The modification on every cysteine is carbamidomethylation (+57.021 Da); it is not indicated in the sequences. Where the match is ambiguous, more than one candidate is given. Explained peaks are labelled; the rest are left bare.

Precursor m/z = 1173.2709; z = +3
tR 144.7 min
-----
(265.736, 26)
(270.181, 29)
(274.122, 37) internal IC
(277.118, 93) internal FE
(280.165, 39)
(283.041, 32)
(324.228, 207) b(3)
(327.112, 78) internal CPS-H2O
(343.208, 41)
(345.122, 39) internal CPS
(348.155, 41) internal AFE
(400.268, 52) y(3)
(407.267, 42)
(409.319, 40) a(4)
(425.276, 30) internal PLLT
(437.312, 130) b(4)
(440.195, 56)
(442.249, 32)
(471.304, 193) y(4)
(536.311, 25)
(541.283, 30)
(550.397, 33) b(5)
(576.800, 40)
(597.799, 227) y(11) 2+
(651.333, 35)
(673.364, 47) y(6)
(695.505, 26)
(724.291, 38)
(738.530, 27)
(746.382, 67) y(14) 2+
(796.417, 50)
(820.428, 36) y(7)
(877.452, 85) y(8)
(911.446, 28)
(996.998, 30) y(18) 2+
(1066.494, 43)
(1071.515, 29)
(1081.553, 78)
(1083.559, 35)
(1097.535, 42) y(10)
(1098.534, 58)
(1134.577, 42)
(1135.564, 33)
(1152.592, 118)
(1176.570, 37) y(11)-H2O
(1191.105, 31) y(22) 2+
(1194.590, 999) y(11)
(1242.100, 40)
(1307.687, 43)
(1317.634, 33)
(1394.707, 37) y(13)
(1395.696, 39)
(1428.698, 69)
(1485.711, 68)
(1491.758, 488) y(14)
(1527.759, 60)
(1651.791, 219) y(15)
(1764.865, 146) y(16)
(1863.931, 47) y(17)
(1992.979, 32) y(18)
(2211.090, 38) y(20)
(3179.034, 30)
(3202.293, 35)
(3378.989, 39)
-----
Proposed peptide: ILPLLTENQDGLAFEVICPSIPGYGFSDAPRK
Chance of being right: 0.99
Theoretical neutral mass: 3516.7963 Da
Matched intensity: 71%
Cleavages seen: 18 of 31
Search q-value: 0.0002
From protein: Epoxide hydrolase 1 (LOC115596303, A0A671YVR0)
Location: 312-343
Protein's organism: Sparus aurata
Neutral mass: 3516.791 Da

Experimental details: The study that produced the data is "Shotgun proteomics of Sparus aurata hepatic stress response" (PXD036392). The sample was prepared from Sparus aurata. Enzyme used for proteolysis: trypsin. Instrument used: Q Exactive.